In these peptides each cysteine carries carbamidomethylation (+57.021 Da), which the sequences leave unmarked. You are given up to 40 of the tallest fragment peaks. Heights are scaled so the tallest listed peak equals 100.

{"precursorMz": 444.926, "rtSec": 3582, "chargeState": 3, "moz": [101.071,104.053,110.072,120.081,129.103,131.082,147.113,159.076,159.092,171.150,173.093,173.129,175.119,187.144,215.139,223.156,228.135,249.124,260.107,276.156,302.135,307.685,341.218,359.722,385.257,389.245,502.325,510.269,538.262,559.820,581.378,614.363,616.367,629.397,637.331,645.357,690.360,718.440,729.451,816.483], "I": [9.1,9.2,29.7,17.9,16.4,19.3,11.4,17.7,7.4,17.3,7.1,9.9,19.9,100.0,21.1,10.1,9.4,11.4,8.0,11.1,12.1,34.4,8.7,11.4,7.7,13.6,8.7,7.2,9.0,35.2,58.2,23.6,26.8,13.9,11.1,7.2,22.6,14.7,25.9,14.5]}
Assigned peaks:
y1+ +R: 175.119
y3+ +PL: 385.257
y5+ +PV: 581.378
y6+ +H: 718.440
y6++: 359.722
y10++: 559.820
y11++ +I: 616.367
b2+ +TI: 215.139
a2+: 187.144
internal TA: 173.093
internal TAE: 302.135
imm H: 110.072
Best hit: TITAEVHPVPLR
Match confidence: high, 99%
PTMs: none
Share of listed intensity explained: 47%
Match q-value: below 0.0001
Protein match: Harmonin (Ush1c, Q9ES64)
Position in protein: 389-400

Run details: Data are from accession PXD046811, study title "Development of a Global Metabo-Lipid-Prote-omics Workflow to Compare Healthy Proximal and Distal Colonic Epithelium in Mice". Species of origin: Mus musculus. Recorded for this sample: genotype: wild type; health: healthy. Protease: trypsin. The spectra come from Q Exactive HF-X, and fragmentation was by HCD.